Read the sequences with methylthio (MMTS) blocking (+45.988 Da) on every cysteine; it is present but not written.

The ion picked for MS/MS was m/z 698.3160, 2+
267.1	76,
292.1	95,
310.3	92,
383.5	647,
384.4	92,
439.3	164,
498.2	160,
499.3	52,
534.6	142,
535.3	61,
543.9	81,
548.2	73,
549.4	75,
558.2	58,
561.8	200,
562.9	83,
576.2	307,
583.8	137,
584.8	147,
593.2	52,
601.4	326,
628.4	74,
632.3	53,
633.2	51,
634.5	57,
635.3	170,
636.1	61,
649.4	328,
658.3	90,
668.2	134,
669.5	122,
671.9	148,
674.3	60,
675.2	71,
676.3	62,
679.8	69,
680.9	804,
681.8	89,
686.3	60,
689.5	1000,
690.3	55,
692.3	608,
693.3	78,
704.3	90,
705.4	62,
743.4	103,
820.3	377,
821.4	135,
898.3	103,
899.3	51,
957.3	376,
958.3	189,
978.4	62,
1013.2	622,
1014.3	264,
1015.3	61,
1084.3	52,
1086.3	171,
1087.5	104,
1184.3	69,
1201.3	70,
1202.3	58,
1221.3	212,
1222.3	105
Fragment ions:
383.5  y3
498.2  y4
635.3  y5
692.3  y6
820.3  y7
957.3  y8
1086.3  y9
543.9  y9++
601.4  y10++
439.3  b4
576.2  b5
704.3  b6
898.3  b8
1013.2  b9
1084.3  b10
1221.3  b11
674.3  y6-H2O
675.2  y6-NH3
1184.3  y10-NH3
292.1  b3-H2O
558.2  b5-H2O
686.3  b6-H2O
743.4  b7-H2O
548.2  a5
689.5  prec-H2O++
384.4  y3 isotope
499.3  y4 isotope
636.1  y5 isotope
693.3  y6 isotope
821.4  y7 isotope
899.3  b8 isotope
958.3  y8 isotope
1014.3  b9 isotope
1087.5  y9 isotope
1222.3  b11 isotope
Possible peptides:
#1 GHDEHKGHDAHR, probability 99%
Mods: none | Elemental formula: C56H82N24O19 | Calculated monoisotopic mass: 1394.6188 Da | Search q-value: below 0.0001 | Source protein: Uncharacterized protein (BEMITA_LOCUS13451, A0A9P0AID0) | Location: 112-123 | Protein's organism: Bemisia tabaci | Neutral mass: 1394.617 Da

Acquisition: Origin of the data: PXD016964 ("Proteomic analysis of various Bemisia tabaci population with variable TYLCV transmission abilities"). Sampled organism(s): Bemisia tabaci. Conditions of this sample: material: whole adult insects; medium: cotton seedlings. Proteins were digested with trypsin. The mass spectrometer was LTQ Orbitrap Velos. Expect fragment mass errors of up to 0.5 m/z.